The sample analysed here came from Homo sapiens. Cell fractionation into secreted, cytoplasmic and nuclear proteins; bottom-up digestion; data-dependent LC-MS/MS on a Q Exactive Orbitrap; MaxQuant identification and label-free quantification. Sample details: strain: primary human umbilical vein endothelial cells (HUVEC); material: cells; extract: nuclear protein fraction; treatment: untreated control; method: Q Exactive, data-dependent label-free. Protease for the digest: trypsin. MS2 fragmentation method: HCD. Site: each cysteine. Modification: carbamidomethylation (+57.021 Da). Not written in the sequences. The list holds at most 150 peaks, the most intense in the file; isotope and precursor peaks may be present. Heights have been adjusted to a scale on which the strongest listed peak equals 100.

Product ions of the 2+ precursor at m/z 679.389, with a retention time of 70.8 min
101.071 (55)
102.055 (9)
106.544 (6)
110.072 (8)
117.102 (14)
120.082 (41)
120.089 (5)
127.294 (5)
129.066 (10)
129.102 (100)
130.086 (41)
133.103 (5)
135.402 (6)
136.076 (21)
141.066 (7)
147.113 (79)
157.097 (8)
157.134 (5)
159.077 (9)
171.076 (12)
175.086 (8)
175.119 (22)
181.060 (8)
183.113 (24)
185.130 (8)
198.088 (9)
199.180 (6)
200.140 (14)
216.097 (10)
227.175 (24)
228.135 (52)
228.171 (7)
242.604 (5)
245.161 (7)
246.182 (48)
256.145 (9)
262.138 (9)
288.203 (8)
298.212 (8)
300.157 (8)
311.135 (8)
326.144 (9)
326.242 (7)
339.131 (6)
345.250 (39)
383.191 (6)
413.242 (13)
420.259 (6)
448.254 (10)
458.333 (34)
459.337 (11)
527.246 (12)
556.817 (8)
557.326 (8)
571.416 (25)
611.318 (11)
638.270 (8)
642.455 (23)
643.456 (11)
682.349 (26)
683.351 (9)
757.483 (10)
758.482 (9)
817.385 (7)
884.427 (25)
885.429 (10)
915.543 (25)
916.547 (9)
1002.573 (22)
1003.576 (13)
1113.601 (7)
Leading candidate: AGVQSGTN(deam)ALLVVK
Match probability: 99%
Formula: C59H104N16O20
Protein match: RNA polymerase II-associated factor 1 homolog (PAF1, Q8N7H5)
Location: 339-352
Species: Homo sapiens
Measured neutral mass: 1356.763 Da
Order not shown by the fragments: A1-G2, Q4-T7
What each peak is:
147.11: y1 +K
246.18: y2 +V
345.25: y3 +V
458.33: y4 +L
571.42: y5 +L
642.46: y6 +A
757.48: y7 +N(deam)
129.07: b2 +AG
228.14: b3 +V
129.10: y1-H2O
130.09: y1-NH3
228.17: y2-H2O
556.82: y11-H2O^2+
101.07: a2
200.14: a3
141.07: internal-GT-H2O
157.10: internal-GV
157.13: internal-AL-CO
159.08: internal-GT
185.13: internal-AL
198.09: internal-QS-H2O
199.18: internal-LL-CO
216.10: internal-QS
227.18: internal-LL
298.21: internal-ALL
300.16: internal-N(deam)AL
326.24: internal-LLV
413.24: internal-N(deam)ALL
459.34: y4 isotope
643.46: y6 isotope
758.48: y7 isotope